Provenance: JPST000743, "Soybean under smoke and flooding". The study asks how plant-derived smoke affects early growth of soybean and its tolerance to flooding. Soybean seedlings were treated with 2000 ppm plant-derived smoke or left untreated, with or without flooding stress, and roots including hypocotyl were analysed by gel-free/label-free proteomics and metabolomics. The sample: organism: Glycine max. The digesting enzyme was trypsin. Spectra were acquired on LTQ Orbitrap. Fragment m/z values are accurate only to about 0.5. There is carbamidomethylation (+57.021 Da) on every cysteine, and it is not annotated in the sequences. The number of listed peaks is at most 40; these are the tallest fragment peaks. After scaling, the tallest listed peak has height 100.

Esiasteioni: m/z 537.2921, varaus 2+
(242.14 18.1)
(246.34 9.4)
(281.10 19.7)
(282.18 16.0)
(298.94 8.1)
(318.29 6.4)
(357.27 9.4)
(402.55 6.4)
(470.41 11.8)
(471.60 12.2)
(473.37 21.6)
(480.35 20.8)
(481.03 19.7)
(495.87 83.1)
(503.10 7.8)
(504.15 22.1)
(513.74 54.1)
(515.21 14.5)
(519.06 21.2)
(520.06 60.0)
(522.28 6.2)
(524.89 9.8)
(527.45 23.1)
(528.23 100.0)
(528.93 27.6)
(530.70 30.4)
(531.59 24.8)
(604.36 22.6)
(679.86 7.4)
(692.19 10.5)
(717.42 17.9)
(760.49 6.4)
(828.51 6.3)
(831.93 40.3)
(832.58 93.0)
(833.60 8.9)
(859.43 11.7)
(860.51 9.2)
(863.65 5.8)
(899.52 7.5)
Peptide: LQDLMNIAR
Match confidence: 99%
PTMs: none; Elemental formula: C45H80N14O14S; Calculated mass: 1072.5699 Da; Share of listed intensity explained: 38%; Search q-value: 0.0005; Order taken from the database: N6-I7
Peaks accounted for:
- 242.14: b2
- 246.34: y2
- 357.27: b3
- 470.41: b4
- 473.37: y4
- 481.03: y8 2+
- 528.23: p-H2O 2+
- 604.36: y5
- 717.42: y6
- 828.51: b7
- 832.58: y7
- 833.60: y7 M+1
- 899.52: b8